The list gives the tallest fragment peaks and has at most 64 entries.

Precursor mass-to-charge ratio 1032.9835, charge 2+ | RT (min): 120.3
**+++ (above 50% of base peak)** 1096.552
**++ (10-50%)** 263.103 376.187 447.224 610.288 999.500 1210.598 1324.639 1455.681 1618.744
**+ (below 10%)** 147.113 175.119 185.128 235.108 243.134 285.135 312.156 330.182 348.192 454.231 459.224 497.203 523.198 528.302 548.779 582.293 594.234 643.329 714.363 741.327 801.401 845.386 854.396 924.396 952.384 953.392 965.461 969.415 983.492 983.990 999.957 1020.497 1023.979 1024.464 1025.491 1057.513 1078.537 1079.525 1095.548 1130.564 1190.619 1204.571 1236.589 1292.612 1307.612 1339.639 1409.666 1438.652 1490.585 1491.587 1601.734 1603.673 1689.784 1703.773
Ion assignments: 528.302 is y4, 643.329 is y5 +D, 714.363 is y6 +A, 801.401 is y7 +S, 999.500 is y9 +PT, 1096.552 is y10 +P, 548.779 is y10 2+, 1210.598 is y11 +N, 1324.639 is y12 +N, 1455.681 is y13 +M, 1618.744 is y14 +Y, 1689.784 is y15 +A, 845.386 is y15 2+, 263.103 is b2 +DF, 376.187 is b3 +I, 447.224 is b4 +A, 610.288 is b5 +Y, 741.327 is b6 +M, 969.415 is b8 +NN, 1703.773 is b15, 243.134 is y2-H2O, 1078.537 is y10-H2O, 1079.525 is y10-NH3, 1307.612 is y12-NH3, 1438.652 is y13-NH3, 952.384 is b8-NH3, 235.108 is a2, 348.192 is a3, 582.293 is a5, 1023.979 is prec-H2O 2+, 1024.464 is prec-NH3 2+, 185.128 is int IA, 454.231 is int ADR[+10.0083]T, 523.198 is int YMNN, 953.392 is b8-NH3 isotope
Peptide matches:
1. DFIAYMNNPPTSADR[+10.0083]TEL: almost certain, 99%
Theoretical neutral mass: 2063.9498 Da; Precursor neutral mass: 2063.952 Da

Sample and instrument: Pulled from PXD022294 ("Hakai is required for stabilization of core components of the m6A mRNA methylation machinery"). Sample origin: Drosophila melanogaster. The sample: strain: S2R+; material: cells; silac mix: Hakai knockdown (heavy) vs lacZ control knockdown (light), forward. Protease for the digest: trypsin. Instrument used: Q Exactive Plus. Fragmentation used: HCD.